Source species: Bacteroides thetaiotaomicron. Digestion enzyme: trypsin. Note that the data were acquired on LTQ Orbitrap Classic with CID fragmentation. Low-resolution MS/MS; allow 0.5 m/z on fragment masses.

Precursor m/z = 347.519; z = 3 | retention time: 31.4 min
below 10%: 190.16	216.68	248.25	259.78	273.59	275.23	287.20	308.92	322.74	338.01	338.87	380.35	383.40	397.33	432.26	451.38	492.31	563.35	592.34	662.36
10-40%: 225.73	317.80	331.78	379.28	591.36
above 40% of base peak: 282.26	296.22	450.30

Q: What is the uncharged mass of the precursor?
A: First m/z − 1.00728, then × 3: 1039.535 Da.

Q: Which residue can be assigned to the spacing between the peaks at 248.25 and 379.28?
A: They sit 131.03 apart, and that matches methionine (M) (residue mass 131.04).

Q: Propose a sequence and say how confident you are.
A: TKDFVAMTK
Confidence in the match: 0.99

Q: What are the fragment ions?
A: y3^2 (190.16); y4^2 (225.73); y2 (248.25); b5^2 (296.22); b6^2 (331.78); y3 (379.28); y3 M+1 (380.35); y4-18 (432.26); y4 (450.30); y4 M+1 (451.38); b4 (492.31); b5 (591.36); b5 M+1 (592.34); b6 (662.36)